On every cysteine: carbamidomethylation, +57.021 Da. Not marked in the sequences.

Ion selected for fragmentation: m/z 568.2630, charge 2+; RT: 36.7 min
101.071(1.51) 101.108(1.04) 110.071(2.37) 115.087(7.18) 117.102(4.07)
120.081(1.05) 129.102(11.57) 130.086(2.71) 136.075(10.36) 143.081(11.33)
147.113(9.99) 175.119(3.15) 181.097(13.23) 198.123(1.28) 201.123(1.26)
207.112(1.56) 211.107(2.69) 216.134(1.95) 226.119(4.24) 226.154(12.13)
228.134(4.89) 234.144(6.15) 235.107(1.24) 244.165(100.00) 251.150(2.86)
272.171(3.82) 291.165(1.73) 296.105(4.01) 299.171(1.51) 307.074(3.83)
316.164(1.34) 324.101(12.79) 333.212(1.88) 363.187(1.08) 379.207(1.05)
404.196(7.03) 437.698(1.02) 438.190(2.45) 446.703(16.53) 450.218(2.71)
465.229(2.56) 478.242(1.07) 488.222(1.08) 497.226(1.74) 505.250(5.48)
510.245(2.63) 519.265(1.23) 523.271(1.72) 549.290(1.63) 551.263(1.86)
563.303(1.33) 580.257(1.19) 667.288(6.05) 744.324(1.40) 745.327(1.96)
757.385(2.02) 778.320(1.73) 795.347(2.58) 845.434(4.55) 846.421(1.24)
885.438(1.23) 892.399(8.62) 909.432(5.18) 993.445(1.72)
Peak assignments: 446.703 is y9++, 129.102 is y1-H2O+, 143.081 is b1+, 147.113 is y1+, 892.399 is y9+, 115.087 is a1+, 234.144 is y2+, 667.288 is y7+, 226.119 is b2-H2O+, 130.086 is y1-NH3+, 795.347 is y8+, 465.229 is y5+, 438.190 is y9-NH3++, 216.134 is a2+, 497.226 is y10++, 778.320 is y8-NH3+, 993.445 is y10+, 101.071 is Imm-Q, 580.257 is y6+, 488.222 is y10-H2O++, 101.108 is Imm-K, 437.698 is y9-H2O++
Possible sequences:
  [Carbamyl]-VTPQSDGSSSK 99%
Molecular formula: C44H74N14O21 | Calculated mass: 1134.5153 Da | Matched intensity: 30% | Cleavages seen: 8 of 10 | From protein: Heat shock 70 kDa protein 4 (HSPA4, P34932) | Protein positions: 467-477 | Protein's organism: Homo sapiens | Stretches of unproven order: G7-S9

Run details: Species: Homo sapiens. Sample conditions: material: cell line; strain: TYKNUCP. The proteins underwent trypsin digestion. MS2 fragmentation method: HCD.